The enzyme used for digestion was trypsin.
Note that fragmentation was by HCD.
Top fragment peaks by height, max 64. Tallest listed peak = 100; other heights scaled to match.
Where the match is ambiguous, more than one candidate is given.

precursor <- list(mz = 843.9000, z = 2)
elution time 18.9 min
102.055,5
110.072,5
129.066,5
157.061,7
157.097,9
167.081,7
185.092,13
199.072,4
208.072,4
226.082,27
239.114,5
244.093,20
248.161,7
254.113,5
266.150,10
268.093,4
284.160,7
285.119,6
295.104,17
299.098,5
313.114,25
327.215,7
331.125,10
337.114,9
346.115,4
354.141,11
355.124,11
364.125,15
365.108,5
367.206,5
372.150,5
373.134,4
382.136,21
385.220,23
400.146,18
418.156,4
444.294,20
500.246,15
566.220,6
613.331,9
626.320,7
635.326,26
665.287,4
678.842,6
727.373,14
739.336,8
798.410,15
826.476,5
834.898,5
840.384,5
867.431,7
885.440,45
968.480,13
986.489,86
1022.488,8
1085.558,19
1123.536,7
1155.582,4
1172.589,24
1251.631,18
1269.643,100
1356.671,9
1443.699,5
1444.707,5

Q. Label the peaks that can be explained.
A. 1269.643 -> y12; 986.489 -> y9; 885.440 -> y8; 226.082 -> b2-H2O; 635.326 -> y12^2; 313.114 -> b3-H2O; 1172.589 -> y11; 385.220 -> y3; 244.093 -> b2; 1085.558 -> y10; 1251.631 -> y12-H2O; 400.146 -> b4-H2O; 798.410 -> y7; 500.246 -> y4; 727.373 -> y6; 185.092 -> int(SP); 968.480 -> y9-H2O; 354.141 -> int(DHT); 266.150 -> int(PSV-H2O); 331.125 -> b3; 157.097 -> int(SP-CO); 1356.671 -> y13; 613.331 -> y5; 248.161 -> y2; 626.320 -> y12-H2O^2; 284.160 -> int(PSV); 867.431 -> y8-H2O; 167.081 -> int(SP-H2O); 678.842 -> y13^2; 110.072 -> immonium H; 1444.707 -> y14 M+1; 834.898 -> p-H2O^2; 1443.699 -> y14; 239.114 -> int(HT); 102.055 -> a1; 367.206 -> y3-H2O; 418.156 -> b4

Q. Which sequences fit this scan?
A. ENSSPSVTSANLDHTK
ID confidence: very strong
Other possibilities: n/a

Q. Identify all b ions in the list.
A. b2, b3 and b4.

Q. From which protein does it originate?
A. Cyclin-K (CCNK, O75909), residues 6 to 21.

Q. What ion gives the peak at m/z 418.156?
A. m/z 418.156 represents b4, namely the first 4 residues (ENSS), charge 1+.